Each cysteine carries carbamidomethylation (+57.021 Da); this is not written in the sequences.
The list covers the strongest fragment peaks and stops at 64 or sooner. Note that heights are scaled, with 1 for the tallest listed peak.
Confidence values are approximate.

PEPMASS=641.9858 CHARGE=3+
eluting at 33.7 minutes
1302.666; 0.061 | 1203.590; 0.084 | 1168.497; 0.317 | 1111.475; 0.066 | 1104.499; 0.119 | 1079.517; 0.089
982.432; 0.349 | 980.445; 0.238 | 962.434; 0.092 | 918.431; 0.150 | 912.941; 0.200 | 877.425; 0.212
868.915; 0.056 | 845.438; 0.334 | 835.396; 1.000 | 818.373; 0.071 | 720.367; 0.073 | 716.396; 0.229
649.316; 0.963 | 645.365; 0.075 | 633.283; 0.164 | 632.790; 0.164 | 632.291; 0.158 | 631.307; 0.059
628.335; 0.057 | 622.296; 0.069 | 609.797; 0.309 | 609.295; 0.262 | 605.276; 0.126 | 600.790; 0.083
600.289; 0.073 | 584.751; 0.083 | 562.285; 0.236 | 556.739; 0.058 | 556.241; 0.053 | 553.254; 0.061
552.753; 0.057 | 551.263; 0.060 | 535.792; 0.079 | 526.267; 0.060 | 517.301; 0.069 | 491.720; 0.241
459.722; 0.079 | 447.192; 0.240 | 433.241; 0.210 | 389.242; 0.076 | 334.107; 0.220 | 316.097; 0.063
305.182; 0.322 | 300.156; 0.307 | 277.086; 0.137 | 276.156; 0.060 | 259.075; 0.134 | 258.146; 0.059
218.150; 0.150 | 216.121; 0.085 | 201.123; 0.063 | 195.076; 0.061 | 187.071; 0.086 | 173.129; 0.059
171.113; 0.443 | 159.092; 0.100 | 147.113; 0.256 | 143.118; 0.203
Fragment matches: 143.118 a2; 147.113 y1; 171.113 b2; 258.146 y2-H2O; 276.156 y2; 389.242 y3; 517.301 y4; 605.276 b6-NH3; 622.296 b6; 628.335 y5-NH3; 645.365 y5; 716.396 y6; 720.367 y13^2; 818.373 b8-H2O; 845.438 y7; 868.915 y16-NH3^2; 877.425 y16^2; 912.941 y17^2; 962.434 b10-H2O; 980.445 b10; 1079.517 b11; 1203.590 y11; 1302.666 y12
Candidate: VANAEHVDSGVEAQQLEK
How sure: 0.99
Alternative assignments: none
PTMs: none
Bond coverage: 13 of 17
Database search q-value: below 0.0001
Protein match: TP53-binding protein 1 (TP53BP1, E1BDS6)
Position in protein: 863-880
Species: Bos taurus
Order not fixed by the main ion series: N3-E5, D8-G10
Likely also present: LGEM[Oxidation]WSEQSAK [z=2] - 218.150 y2; 300.156 b3; 305.182 y3; 433.241 y4; 447.192 b4; 562.285 y5; 649.316 y6; 835.396 y7; 982.432 y8; 1111.475 y9; 1168.497 y10

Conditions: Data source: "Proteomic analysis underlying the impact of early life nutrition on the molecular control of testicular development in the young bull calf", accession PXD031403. Derived from Bos taurus. Experimental condition: material: testes parenchyma. Proteins were subjected to digestion with trypsin. Precursors were fragmented using HCD; instrument: Q Exactive.